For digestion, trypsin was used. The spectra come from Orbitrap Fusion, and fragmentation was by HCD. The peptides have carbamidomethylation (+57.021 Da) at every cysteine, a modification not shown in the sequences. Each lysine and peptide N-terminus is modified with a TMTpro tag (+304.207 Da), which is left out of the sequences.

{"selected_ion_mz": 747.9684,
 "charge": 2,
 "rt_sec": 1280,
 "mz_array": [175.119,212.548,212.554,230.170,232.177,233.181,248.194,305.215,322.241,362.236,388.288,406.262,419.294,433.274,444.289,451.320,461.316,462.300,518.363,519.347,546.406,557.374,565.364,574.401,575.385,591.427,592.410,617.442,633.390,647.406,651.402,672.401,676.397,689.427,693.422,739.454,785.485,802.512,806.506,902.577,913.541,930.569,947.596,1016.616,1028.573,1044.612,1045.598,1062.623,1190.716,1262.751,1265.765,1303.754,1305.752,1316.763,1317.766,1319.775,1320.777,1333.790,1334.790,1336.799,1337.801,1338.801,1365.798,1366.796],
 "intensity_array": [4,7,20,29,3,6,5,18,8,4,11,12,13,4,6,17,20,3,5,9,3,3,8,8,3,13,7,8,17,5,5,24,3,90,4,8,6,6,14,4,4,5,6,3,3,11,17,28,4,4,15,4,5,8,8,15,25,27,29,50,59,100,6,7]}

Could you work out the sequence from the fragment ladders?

The precursor sits at m/z 747.9684 with charge 2+, so the neutral mass is 1493.922 Da.

With water plus a proton (19.018) as the starting point, the y ladder from the C-terminus reads:
y1 451.320: +432.302 = K(+304.21)
y2 565.364: +114.044 = N
y3 693.422: +128.058 = Q
y4 806.506: +113.084 = L/I
Step from the last y ion to MH+: 688.42 = a gap, not read here

b fragments, read from the N-terminus, starting with one proton (1.007):
b1 461.316: +460.309 = R with the terminal +304.21
b2 574.401: +113.085 = L/I
b3 689.427: +115.026 = D
b4 802.512: +113.085 = L/I
b5 930.569: +128.057 = Q
b6 1044.612: +114.043 = N
Beyond the last b ion, up to the whole peptide (MH+, less water): 432.31 = K(+304.21)

RLDIQNK is the matched peptide, and its calculated mass is 1493.918 Da. Note that the steps do not separate L from I.

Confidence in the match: near certain, 99%
Interpreted peaks:
| m/z | ion |
|---|---|
| 305.215 | whole tag |
| 451.320 | y1 |
| 461.316 | b1 |
| 546.406 | a2 |
| 557.374 | b2-17 |
| 565.364 | y2 |
| 574.401 | b2 |
| 672.401 | b3-17 |
| 676.397 | y3-17 |
| 689.427 | b3 |
| 693.422 | y3 |
| 739.454 | parent-17^2 |
| 785.485 | b4-17 |
| 802.512 | b4 |
| 806.506 | y4 |
| 902.577 | a5 |
| 913.541 | b5-17 |
| 930.569 | b5 |
| 1016.616 | y6-18 |
| 1044.612 | b6 |